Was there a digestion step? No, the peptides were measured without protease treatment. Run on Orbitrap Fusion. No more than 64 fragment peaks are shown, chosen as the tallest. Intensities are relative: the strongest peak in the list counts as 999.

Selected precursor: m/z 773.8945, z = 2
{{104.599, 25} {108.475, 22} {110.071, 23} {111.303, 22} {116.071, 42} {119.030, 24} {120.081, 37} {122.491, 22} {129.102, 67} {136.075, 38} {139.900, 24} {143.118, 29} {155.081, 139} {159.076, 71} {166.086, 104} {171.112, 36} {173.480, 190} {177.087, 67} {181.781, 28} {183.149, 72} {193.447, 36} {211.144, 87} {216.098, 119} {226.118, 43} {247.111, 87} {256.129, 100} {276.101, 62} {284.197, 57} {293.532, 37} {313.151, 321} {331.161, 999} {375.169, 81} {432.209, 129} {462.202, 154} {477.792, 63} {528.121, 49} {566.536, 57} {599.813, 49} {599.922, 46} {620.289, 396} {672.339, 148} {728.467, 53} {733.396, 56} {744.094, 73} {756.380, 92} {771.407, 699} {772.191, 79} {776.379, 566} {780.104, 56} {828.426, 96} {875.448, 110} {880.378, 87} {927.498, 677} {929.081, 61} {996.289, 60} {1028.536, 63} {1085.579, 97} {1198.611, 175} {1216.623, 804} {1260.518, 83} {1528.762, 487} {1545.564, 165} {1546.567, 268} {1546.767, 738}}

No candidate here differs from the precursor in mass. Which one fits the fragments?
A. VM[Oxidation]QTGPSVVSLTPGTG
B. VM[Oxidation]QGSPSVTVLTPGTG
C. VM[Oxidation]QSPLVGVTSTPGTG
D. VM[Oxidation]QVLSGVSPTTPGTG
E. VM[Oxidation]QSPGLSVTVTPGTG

VM[Oxidation]QSPLVGVTSTPGTG, listed as C.

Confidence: almost certain, 99%
Peaks accounted for: 155.08 internal PG, 159.08 y2-H2O, 177.09 y2, 183.15 internal PL-CO, 211.14 internal PL, 216.10 y3-H2O, 247.11 b2, 256.13 internal TPG, 276.10 internal M[Oxidation]Q, 313.15 y4-H2O, 331.16 y4, 375.17 b3, 432.21 y5, 462.20 b4, 620.29 y7, 672.34 b6, 771.41 b7, 776.38 y9, 828.43 b8, 875.45 y10, 927.50 b9, 1028.54 b10, 1085.58 y12, 1198.61 b12-H2O, 1216.62 b12